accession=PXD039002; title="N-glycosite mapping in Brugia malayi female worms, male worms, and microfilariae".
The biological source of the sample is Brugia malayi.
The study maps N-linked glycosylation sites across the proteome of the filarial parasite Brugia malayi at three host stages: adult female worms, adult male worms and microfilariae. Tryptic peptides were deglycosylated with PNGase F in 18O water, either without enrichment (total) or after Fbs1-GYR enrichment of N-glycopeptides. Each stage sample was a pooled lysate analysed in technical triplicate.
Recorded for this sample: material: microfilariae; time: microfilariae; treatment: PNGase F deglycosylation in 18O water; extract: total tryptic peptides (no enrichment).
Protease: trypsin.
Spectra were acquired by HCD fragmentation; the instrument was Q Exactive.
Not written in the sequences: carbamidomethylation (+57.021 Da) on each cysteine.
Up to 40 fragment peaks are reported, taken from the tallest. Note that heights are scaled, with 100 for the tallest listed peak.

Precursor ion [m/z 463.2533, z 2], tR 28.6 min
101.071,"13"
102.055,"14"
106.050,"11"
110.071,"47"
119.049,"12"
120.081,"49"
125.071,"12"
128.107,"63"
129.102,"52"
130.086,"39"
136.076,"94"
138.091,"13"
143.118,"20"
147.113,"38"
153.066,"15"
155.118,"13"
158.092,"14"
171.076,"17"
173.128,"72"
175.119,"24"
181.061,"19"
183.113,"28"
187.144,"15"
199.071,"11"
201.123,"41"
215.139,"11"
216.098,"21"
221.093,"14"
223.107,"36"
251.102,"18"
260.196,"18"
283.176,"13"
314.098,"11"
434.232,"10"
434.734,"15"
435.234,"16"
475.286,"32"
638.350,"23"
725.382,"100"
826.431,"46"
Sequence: VTSYGGTLK
Match confidence: 0.99
Elemental formula: C41H68N10O14
Theoretical neutral mass: 924.4916 Da
Mass error: +0.4 ppm
Bond coverage: 6 of 8
Source protein: UNC-52/Perlecan, putative (Bm8494, A0A4E9FES7)
Protein positions: 794-802
Precursor neutral mass: 924.492 Da
Residues the ladder does not order: G5-T7
Assignments:
101.071,"13" [n/a]
102.055,"14" [n/a]
106.050,"11" [n/a]
110.071,"47" [n/a]
119.049,"12" [n/a]
120.081,"49" [n/a]
125.071,"12" [n/a]
128.107,"63" [n/a]
129.102,"52" [y1-H2O]
130.086,"39" [y1-NH3]
136.076,"94" [Y immonium]
138.091,"13" [n/a]
143.118,"20" [n/a]
147.113,"38" [y1]
153.066,"15" [n/a]
155.118,"13" [n/a]
158.092,"14" [n/a]
171.076,"17" [n/a]
173.128,"72" [a2]
175.119,"24" [n/a]
181.061,"19" [n/a]
183.113,"28" [b2-H2O]
187.144,"15" [TL-CO internal]
199.071,"11" [n/a]
201.123,"41" [b2]
215.139,"11" [TL internal]
216.098,"21" [GGT internal]
221.093,"14" [YG internal]
223.107,"36" [SY-CO internal]
251.102,"18" [SY internal]
260.196,"18" [y2]
283.176,"13" [n/a]
314.098,"11" [n/a]
434.232,"10" [n/a]
434.734,"15" [n/a]
435.234,"16" [n/a]
475.286,"32" [y5]
638.350,"23" [y6]
725.382,"100" [y7]
826.431,"46" [y8]